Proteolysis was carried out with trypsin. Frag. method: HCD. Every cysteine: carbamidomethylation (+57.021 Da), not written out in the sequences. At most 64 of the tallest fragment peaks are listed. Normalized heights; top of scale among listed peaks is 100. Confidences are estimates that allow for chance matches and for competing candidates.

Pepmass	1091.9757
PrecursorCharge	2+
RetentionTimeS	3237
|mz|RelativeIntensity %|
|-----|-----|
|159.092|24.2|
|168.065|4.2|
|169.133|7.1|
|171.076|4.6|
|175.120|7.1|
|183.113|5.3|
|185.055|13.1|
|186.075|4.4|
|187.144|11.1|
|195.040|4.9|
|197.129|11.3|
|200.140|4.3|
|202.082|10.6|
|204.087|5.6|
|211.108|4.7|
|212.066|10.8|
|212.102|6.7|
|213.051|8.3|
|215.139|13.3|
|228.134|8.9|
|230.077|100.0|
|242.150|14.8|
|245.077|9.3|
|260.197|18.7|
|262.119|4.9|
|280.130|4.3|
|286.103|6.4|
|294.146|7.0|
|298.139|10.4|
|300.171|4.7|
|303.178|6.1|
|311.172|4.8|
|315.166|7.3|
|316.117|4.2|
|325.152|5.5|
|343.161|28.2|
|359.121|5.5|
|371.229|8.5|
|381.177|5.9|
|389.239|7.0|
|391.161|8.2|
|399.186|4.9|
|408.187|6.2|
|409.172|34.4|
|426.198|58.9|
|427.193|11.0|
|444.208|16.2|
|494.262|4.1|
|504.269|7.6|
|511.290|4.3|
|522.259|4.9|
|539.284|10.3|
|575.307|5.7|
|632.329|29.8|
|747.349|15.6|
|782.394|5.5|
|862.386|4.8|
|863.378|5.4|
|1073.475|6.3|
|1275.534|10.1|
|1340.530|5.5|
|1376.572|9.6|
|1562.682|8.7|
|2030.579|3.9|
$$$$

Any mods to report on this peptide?
Yes. The peptide carries the following: oxidation on M10.

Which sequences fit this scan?
DNLTLWTSDM[Oxidation]QDDGADEIK (fairly high)

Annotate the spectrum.
159.092 [imm W], 187.144 [internal-LT-CO], 197.129 [internal-LT-H2O], 200.140 [internal-NL-CO], 202.082 [a2+], 212.066 [b2-H2O+], 213.051 [b2-NH3+], 215.139 [internal-LT], 228.134 [internal-NL], 230.077 [b2+], 245.077 [internal-DE], 260.197 [y2+], 300.171 [internal-LW], 315.166 [a3+], 316.117 [internal-ADE], 325.152 [b3-H2O+], 343.161 [b3+], 359.121 [internal-QDD], 371.229 [y3-H2O+], 389.239 [y3+], 426.198 [b4-H2O+], 444.208 [b4+], 504.269 [y4+], 539.284 [b5-H2O+], 575.307 [y5+], 632.329 [y6+], 747.349 [y7+], 862.386 [y8+], 1073.475 [y10-CH4SO+], 1275.534 [y12-CH4SO+]

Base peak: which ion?
m/z 230.077 is labelled b2+, which refers to the first 2 residues (DN), charge 1+.

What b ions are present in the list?
b2, b3 and b4.

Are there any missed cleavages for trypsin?
None were missed.